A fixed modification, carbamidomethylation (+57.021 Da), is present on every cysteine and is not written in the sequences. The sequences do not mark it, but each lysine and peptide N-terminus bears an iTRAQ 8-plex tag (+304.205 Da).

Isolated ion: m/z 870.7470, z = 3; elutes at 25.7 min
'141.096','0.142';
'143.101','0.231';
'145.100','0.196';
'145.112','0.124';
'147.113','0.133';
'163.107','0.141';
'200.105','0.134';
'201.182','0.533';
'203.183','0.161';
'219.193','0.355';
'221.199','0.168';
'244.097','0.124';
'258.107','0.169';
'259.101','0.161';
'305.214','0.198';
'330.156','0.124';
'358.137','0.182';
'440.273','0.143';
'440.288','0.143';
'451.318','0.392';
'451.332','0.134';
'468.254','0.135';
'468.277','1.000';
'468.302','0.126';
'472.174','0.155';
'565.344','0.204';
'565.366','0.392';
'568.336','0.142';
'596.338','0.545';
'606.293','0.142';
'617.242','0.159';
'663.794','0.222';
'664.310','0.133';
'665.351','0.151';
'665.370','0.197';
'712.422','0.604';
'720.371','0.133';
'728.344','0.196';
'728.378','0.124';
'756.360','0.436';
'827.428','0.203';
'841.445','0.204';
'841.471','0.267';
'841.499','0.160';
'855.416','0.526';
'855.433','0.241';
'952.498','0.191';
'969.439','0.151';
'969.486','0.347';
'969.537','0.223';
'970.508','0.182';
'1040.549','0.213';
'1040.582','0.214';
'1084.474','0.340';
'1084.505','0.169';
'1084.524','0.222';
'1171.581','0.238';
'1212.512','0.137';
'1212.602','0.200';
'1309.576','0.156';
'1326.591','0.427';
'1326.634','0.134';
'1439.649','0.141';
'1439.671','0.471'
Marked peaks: 451.318 y1+ +K | 565.366 y2+ +N | 712.422 y3+ +F | 841.471 y4+ +E | 969.537 y5+ +Q | 1040.582 y6+ +A | 1171.581 y7+ +M | 468.277 b1+ +Y | 596.338 b2+ +Q | 756.360 b3+ +C | 855.433 b4+ +V | 969.486 b5+ +N | 1084.505 b6+ +D | 1212.602 b7+ +Q | 1326.591 b8+ +N | 1439.671 b9+ +L | 952.498 y5-NH3+ | 1309.576 b8-NH3+ | 440.288 a1+ | 568.336 a2+ | 728.378 a3+ | 827.428 a4+ | 200.105 internal AQ | 244.097 internal DQ | 258.107 internal QE | 358.137 internal NDQ | 472.174 internal NDQN | 305.214 tag ion
Possible identities:
1. YQCVNDQNLMAQEFNK (99%)
Calculated mass: 2609.2828 Da; Bond coverage: 15 of 15; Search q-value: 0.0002; Observed mass: 2609.219 Da

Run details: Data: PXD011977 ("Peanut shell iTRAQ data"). Sample source (organism): Arachis hypogaea. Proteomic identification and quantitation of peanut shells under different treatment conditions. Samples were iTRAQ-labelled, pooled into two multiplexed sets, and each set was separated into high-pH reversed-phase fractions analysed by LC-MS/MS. Conditions of this sample: run type: fraction series; material: shell; extract: high-pH reversed-phase peptide fraction; itraq channels: mixed treatment conditions. Enzymatic digestion was performed using trypsin. The instrument was TripleTOF 5600.